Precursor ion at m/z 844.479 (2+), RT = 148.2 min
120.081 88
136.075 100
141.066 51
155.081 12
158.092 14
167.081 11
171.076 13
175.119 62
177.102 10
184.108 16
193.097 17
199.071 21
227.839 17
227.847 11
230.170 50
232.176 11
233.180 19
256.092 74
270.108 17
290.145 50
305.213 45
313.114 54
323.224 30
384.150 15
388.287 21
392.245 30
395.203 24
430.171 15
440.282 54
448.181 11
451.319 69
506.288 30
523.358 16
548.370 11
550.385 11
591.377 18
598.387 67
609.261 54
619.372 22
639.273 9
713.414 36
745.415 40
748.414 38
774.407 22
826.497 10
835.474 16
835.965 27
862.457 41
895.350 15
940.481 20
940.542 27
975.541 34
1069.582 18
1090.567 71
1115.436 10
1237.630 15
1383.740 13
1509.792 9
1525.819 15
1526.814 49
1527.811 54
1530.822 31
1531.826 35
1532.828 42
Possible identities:
- (tmtpro)-SNLENIDFK(tmtpro) (confidence 0.99)
Chemical formula: C63[13C]14H124N14[15N]4O23
Calculated monoisotopic mass: 1686.9438 Da
Explained intensity: 36%
Backbone bonds with an ion: 8 of 8
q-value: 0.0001
Taxon: Homo sapiens
Fragment assignments:
120.081,imm. F
305.213,tag ion
392.245,b1
451.319,y1
506.288,b2
591.377,a3
598.387,y2
619.372,b3
713.414,y3
748.414,b4
826.497,y4
835.474,prec-H2O++
835.965,prec-NH3++
862.457,b5
940.542,y5
975.541,b6
1069.582,y6
1090.567,b7
1237.630,b8

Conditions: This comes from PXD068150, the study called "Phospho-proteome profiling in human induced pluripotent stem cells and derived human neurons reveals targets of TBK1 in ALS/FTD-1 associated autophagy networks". Derived from Homo sapiens. Protease used: trypsin. Fragmentation mode: HCD.